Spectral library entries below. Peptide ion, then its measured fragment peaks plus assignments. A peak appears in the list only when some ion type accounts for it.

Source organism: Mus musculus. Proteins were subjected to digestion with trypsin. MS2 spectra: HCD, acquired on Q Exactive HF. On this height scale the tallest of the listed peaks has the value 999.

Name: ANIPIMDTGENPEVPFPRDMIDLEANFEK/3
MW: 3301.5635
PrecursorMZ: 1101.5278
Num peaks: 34
147.11 47 y1
169.06 115 b2-NH3
183.15 409 int(IP-CO)
186.09 999 b2
211.14 308 int(IP)
271.18 67 a3
276.16 39 y2
299.17 141 b3
342.18 74 int(PIM)
379.20 33 b4-NH3
396.22 57 b4
423.22 63 y3
457.21 180 int(PIMD)
509.31 30 b5
537.27 63 y4
558.26 38 int(PIMDT)
608.30 99 y5
737.35 33 y6
789.38 40 y13²⁺
850.43 105 y7
911.44 221 y15²⁺
960.98 92 y16²⁺
1002.14 141 y26³⁺
1074.03 216 y18²⁺
1131.05 89 y19²⁺
1195.57 33 y20²⁺
1224.08 116 y21²⁺
1274.61 146 y22²⁺
1332.12 126 y23²⁺
1389.14 30 y24-NH3²⁺
1397.64 178 y24²⁺
1454.19 41 y25²⁺
1502.71 172 y26²⁺
1821.90 41 y15
How sure: confident

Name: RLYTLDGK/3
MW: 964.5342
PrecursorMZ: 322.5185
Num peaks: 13
127.09 440 b2-NH3²⁺
129.10 999 y1-H2O
130.09 779 y1-NH3
136.08 240 immonium Y
147.11 876 y1
204.13 250 y2
258.15 97 y5-H2O²⁺
270.19 229 b2
319.16 168 y3
401.22 187 b7-H2O²⁺
432.24 89 y4
433.25 137 b3
534.30 89 b4
How sure: confident

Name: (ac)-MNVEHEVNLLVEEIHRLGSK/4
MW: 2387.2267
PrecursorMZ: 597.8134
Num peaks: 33
104.05 578 immonium M
110.07 169 immonium H
146.06 937 a1
174.06 567 b1
186.12 298 int(NV-CO)
201.12 112 int(VE-CO)
214.12 155 int(NV)
229.12 148 int(VE)
267.11 166 int(EH)
288.10 228 b2
349.21 110 y6²⁺
405.75 113 y7²⁺
470.27 160 y8²⁺
525.79 191 y9-H2O²⁺
534.79 431 y9²⁺
560.35 199 y5
584.33 999 y10²⁺
625.01 176 y16³⁺
640.87 553 y11²⁺
697.41 544 y6
739.06 259 y19³⁺
754.44 192 y13²⁺
782.31 266 b6
803.97 105 y14²⁺
810.49 207 y7
868.49 176 y15²⁺
881.38 161 b7
937.01 143 y16²⁺
939.54 219 y8
995.42 389 b8
1068.58 312 y9
1108.51 148 b9
1167.65 177 y10
How sure: confident